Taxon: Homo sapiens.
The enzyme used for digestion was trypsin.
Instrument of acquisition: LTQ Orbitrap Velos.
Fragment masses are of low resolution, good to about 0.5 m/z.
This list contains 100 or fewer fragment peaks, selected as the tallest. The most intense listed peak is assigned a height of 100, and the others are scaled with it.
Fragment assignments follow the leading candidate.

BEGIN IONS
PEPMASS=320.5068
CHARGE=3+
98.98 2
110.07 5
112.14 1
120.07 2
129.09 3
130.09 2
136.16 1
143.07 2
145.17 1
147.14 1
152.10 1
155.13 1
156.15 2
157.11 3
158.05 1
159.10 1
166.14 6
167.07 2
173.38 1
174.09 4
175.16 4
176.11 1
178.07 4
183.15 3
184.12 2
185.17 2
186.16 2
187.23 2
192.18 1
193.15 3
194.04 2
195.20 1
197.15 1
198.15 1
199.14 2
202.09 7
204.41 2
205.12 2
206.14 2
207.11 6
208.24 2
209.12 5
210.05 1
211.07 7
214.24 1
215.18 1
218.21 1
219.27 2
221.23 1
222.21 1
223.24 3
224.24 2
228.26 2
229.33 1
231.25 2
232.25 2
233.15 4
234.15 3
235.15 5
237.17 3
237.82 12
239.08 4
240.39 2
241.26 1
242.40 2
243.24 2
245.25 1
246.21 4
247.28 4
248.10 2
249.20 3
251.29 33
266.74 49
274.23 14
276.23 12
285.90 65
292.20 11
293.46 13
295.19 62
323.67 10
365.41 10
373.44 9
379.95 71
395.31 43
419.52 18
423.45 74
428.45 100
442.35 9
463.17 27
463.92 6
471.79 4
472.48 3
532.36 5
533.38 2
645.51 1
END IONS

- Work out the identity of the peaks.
  y1 at 175.16; y3 at 395.31; y4 at 532.36; y4^2 at 266.74; y5^2 at 323.67; y6^2 at 379.95; y7^2 at 423.45; b2 at 202.09; b4 at 428.45; b5-H2O^2 at 274.23; immonium H at 110.07

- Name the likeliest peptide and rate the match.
  NSLLHGYR, probability 99%

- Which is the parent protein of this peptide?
  TBC1 domain family member 17 (TBC1D17, Q9HA65), residues 365 to 372.

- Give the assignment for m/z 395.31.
  m/z 395.31, ion y3, the last 3 residues (GYR), charge 1+.